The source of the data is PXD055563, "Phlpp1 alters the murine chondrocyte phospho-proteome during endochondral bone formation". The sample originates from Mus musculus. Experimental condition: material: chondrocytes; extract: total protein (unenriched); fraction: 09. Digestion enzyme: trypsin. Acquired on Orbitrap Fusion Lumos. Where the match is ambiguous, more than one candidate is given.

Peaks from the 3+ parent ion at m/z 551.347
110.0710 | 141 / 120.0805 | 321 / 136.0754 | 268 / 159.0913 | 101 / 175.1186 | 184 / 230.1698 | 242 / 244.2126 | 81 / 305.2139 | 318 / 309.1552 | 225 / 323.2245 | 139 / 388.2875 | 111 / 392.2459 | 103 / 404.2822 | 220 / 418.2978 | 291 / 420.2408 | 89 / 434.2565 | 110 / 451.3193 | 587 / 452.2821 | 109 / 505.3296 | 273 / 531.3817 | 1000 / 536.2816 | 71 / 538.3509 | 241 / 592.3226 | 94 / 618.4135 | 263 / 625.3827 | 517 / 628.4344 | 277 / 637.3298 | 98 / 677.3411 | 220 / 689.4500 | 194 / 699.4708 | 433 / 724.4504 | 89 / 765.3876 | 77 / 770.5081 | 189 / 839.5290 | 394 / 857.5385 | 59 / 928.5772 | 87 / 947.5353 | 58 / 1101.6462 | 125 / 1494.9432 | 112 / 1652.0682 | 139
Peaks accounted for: 451.3193 [y1], 538.3509 [y2], 625.3827 [y3], 724.4504 [y4], 418.2978 [b1], 531.3817 [b2], 628.4344 [b3], 699.4708 [b4], 770.5081 [b5], 857.5385 [b6], 928.5772 [b7], 839.5290 [b6-H2O], 305.2139 [whole tag]
Leading candidate: [TMTpro]-LLPAASAVSSK[TMTpro] (confidence 99%)
Chemical formula: C62[13C]14H132N14[15N]4O21
Explained intensity: 52%
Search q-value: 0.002
From protein: Trinucleotide repeat-containing gene 6A protein (Tnrc6a, Q3UHK8)
Protein positions: 1027-1037
Species: Mus musculus